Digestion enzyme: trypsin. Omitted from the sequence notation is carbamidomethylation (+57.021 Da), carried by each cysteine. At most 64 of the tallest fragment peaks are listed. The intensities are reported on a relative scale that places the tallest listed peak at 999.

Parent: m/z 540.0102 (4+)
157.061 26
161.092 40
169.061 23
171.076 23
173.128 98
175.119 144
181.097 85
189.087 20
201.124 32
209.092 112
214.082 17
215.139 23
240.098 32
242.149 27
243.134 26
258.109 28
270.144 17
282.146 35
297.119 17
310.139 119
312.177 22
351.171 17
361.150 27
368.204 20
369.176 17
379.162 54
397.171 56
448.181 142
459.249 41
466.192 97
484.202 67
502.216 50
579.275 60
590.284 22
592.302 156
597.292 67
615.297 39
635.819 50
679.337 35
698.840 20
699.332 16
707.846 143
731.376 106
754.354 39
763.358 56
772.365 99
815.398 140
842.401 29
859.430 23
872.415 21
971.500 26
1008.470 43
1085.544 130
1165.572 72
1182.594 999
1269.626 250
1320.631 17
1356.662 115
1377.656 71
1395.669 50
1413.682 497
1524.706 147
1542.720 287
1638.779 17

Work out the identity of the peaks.
175.119 is y1 | 312.177 is y2 | 459.249 is y3 | 590.284 is y4 | 815.398 is y6 | 971.500 is y7 | 1085.544 is y8 | 1182.594 is y9 | 1269.626 is y10 | 1356.662 is y11 | 1413.682 is y12 | 1542.720 is y13 | 502.216 is b5 | 615.297 is b6 | 1165.572 is y9-NH3 | 1395.669 is y12-H2O | 1524.706 is y13-H2O | 763.358 is y13-NH3(2+) | 1638.779 is y14-NH3 | 209.092 is b2-H2O | 310.139 is b3-H2O | 397.171 is b4-H2O | 484.202 is b5-H2O | 597.292 is b6-H2O | 161.092 is int TS-CO | 171.076 is int TS-H2O | 173.128 is int SI-CO | 189.087 is int TS | 201.124 is int SI | 215.139 is int IE-CO | 243.134 is int IE | 368.204 is int PNR

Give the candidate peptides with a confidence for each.
EPTSSIEGSSPNRPQMFHR
ID confidence: 99%